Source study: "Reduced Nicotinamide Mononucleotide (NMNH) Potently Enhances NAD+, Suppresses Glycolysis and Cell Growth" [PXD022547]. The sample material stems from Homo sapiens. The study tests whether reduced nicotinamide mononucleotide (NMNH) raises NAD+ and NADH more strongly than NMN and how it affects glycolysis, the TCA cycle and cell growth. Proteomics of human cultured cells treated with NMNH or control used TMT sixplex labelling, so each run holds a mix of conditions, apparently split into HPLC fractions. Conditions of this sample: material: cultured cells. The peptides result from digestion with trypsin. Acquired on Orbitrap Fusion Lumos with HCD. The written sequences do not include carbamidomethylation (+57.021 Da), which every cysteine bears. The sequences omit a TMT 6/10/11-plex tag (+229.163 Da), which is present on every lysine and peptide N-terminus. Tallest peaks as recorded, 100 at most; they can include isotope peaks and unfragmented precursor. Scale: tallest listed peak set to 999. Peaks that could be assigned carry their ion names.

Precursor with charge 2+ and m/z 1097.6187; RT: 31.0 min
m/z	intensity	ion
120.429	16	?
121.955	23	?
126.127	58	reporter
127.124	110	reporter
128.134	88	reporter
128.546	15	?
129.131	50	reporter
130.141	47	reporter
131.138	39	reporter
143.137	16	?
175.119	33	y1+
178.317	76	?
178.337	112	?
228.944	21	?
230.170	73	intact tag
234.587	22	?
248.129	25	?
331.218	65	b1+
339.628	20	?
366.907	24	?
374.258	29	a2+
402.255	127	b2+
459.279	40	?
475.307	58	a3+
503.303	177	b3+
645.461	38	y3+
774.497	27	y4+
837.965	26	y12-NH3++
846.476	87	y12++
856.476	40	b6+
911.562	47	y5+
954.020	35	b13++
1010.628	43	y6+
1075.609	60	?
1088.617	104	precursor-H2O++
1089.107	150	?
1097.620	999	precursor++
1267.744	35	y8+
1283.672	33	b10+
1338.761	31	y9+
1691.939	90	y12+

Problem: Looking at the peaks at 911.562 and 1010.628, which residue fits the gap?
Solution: The spacing comes out at 99.066. That corresponds to valine (V), residue mass 99.068.

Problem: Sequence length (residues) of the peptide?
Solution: Residues: 15.

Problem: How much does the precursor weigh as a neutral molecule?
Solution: First m/z − 1.00728, then × 2: 2193.223 Da.

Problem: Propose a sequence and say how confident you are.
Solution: TATPQQAQEVHEKLR
Confidence in the match: 99%
Lower-ranked matches: none

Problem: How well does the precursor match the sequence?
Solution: The computed m/z is 1097.6209; the error is therefore -2.0 ppm.

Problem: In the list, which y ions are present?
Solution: y1, y3, y4, y5, y6, y8, y9 and y12.

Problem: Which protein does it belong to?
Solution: Triosephosphate isomerase (TPI1, P60174), residues 176 to 190.